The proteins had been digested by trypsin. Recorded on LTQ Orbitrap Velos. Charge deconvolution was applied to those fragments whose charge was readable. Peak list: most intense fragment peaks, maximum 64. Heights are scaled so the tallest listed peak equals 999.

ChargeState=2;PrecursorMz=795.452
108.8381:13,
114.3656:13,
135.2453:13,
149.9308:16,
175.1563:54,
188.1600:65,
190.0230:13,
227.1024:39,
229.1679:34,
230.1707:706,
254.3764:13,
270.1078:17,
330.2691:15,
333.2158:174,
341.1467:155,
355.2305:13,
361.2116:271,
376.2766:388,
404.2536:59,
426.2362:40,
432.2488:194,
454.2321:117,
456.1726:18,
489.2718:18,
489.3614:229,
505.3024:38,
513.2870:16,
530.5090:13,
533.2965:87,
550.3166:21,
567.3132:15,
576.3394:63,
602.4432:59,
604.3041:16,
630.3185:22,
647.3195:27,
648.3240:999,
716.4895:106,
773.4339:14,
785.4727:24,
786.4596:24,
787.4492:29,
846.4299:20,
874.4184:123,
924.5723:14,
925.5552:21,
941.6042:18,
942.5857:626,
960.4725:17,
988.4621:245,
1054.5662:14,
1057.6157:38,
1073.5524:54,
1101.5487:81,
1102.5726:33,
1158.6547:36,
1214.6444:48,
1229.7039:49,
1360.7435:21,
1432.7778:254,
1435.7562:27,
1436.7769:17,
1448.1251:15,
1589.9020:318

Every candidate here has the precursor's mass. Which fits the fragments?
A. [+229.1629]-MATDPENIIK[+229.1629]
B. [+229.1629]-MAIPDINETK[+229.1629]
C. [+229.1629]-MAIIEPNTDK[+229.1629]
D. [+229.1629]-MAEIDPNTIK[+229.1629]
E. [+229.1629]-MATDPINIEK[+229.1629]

It is A, [+229.1629]-MATDPENIIK[+229.1629].

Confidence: near certain, 99%
Fragment ions:
| m/z | ion |
|---|---|
| 376.2766 | y1 |
| 489.3614 | y2 |
| 602.4432 | y3 |
| 716.4895 | y4 |
| 942.5857 | y6 |
| 1057.6157 | y7 |
| 1158.6547 | y8 |
| 1229.7039 | y9 |
| 361.2116 | b1 |
| 432.2488 | b2 |
| 533.2965 | b3 |
| 648.3240 | b4 |
| 874.4184 | b6 |
| 988.4621 | b7 |
| 1101.5487 | b8 |
| 924.5723 | y6-H2O |
| 925.5552 | y6-NH3 |
| 630.3185 | b4-H2O |
| 333.2158 | a1 |
| 404.2536 | a2 |
| 505.3024 | a3 |
| 846.4299 | a6 |
| 960.4725 | a7 |
| 1073.5524 | a8 |
| 1589.9020 | precursor |
| 227.1024 | internal PE |
| 341.1467 | internal PEN |
| 454.2321 | internal PENI |
| 456.1726 | internal DPEN |
| 567.3132 | internal PENII |
| 230.1707 | intact tag |